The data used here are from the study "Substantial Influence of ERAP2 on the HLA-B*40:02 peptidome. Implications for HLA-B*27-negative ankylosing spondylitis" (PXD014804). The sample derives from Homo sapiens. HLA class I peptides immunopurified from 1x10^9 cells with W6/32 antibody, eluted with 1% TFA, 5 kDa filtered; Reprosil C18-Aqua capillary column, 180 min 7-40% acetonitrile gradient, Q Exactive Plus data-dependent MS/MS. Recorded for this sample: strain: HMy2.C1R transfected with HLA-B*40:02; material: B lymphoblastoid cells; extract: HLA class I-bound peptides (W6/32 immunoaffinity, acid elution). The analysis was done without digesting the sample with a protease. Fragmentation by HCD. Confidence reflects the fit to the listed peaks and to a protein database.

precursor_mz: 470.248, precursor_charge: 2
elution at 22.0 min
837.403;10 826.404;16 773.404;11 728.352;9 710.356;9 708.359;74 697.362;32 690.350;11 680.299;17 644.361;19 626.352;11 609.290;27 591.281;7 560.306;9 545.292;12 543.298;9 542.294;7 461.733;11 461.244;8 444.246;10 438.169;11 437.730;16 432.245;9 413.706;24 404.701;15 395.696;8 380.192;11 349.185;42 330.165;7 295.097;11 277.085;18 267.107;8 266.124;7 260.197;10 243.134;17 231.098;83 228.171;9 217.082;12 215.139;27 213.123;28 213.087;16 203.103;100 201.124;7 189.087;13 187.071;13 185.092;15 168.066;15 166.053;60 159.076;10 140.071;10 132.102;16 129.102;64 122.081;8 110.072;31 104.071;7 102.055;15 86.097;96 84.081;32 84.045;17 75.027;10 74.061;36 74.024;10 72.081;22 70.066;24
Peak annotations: 132.102 [y1+] | 260.197 [y2+] | 432.245 [y4+] | 560.306 [y5+] | 697.362 [y6+] | 349.185 [y6++] | 826.404 [y7+] | 413.706 [y7++] | 243.134 [b2+] | 380.192 [b3+] | 680.299 [b6+] | 404.701 [b7++] | 542.294 [y5-H2O+] | 395.696 [b7-H2O++] | 215.139 [a2+] | 461.244 [p-H2O++] | 461.733 [p-NH3++] | 84.045 [imm. E-H2O] | 84.081 [imm. K-NH3] | 86.097 [imm. L/I] | 102.055 [imm. E] | 110.072 [imm. H]
Suggested sequence: IEHQGDKL (99%)
Mods: none; Elemental formula: C40H66N12O14; Monoisotopic mass: 938.4821 Da; Bond coverage: 6 of 7; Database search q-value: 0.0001; Source protein: Outer dense fiber protein 2 (ODF2, Q5BJF6); Taxon: Homo sapiens; Precursor neutral mass: 938.481 Da; Order not shown by the fragments: G5-D6
Probably mixed in: TEVKSVEM(+15.99) (2+), giving 166.053 [y1+] | 231.098 [b2+] | 295.097 [y2+] | 330.165 [b3+] | 545.292 [b5+] | 609.290 [y5+] | 644.361 [b6+] | 708.359 [y6+] | 773.404 [b7+] | 837.403 [y7+]